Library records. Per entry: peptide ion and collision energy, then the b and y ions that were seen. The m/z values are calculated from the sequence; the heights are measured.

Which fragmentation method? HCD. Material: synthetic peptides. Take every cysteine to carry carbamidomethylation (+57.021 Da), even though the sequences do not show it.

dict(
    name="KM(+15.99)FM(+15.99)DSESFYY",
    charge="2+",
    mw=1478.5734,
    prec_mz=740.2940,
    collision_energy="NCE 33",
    peakList=[(182.081, 75, "y(1)"), (276.138, 7, "b(2)"), (345.145, 100, "y(2)"), (386.654, 6, "b(6)^2"), (423.206, 5, "b(3)"), (494.691, 11, "b(8)^2"), (570.241, 10, "b(4)"), (685.268, 21, "b(5)"), (708.288, 6, "y(5)"), (772.300, 15, "b(6)"), (901.343, 32, "b(7)"), (988.375, 62, "b(8)"), (1135.443, 63, "b(9)")]
)

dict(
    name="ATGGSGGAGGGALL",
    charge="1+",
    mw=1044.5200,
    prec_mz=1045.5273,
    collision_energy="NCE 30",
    peakList=[(488.210, 40, "b(7)"), (558.325, 24, "y(7)"), (559.247, 42, "b(8)"), (616.269, 24, "b(9)"), (673.290, 29, "b(10)"), (730.311, 91, "b(11)"), (801.349, 100, "b(12)"), (873.442, 38, "y(12)"), (914.433, 60, "b(13)")]
)

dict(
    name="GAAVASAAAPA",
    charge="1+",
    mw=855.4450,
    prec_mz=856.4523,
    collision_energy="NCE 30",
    peakList=[(187.108, 42, "y(2)"), (200.103, 24, "b(3)"), (299.171, 21, "b(4)"), (370.208, 53, "b(5)"), (400.219, 18, "y(5)"), (457.241, 14, "b(6)"), (528.278, 55, "b(7)"), (599.315, 100, "b(8)"), (670.352, 32, "b(9)")]
)

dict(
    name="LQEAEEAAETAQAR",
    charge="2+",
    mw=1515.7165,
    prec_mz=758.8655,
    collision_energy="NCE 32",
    peakList=[(175.119, 12, "y(1)"), (242.150, 77, "b(2)"), (246.156, 8, "y(2)"), (371.193, 32, "b(3)"), (374.215, 8, "y(3)"), (442.230, 10, "b(4)"), (445.252, 14, "y(4)"), (546.299, 37, "y(5)"), (571.272, 4, "b(5)"), (675.342, 36, "y(6)"), (700.315, 2, "b(6)"), (746.379, 71, "y(7)"), (771.352, 2, "b(7)"), (817.416, 78, "y(8)"), (842.389, 1, "b(8)"), (946.459, 72, "y(9)"), (1075.501, 61, "y(10)"), (1146.539, 68, "y(11)"), (1275.581, 100, "y(12)"), (1403.640, 1, "y(13)")]
)

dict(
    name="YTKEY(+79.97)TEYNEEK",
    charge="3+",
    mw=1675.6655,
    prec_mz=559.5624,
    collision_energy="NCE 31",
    peakList=[(147.113, 16, "y(1)"), (203.103, 4, "y(3)^2"), (265.118, 13, "b(2)"), (276.155, 28, "y(2)"), (341.656, 12, "y(5)^2"), (383.146, 9, "b(5)^2"), (393.213, 4, "b(3)"), (405.198, 15, "y(3)"), (433.670, 7, "b(6)^2"), (498.192, 6, "b(7)^2"), (519.241, 61, "y(4)"), (522.256, 12, "b(4)"), (636.745, 1, "b(9)^2"), (682.304, 100, "y(5)"), (701.266, 3, "b(10)^2"), (706.784, 49, "y(10)^2"), (757.308, 82, "y(11)^2"), (765.286, 19, "b(5)"), (811.347, 35, "y(6)"), (866.333, 15, "b(6)"), (912.395, 14, "y(7)"), (995.376, 21, "b(7)"), (1155.424, 5, "y(8)"), (1158.439, 3, "b(8)"), (1284.467, 9, "y(9)")]
)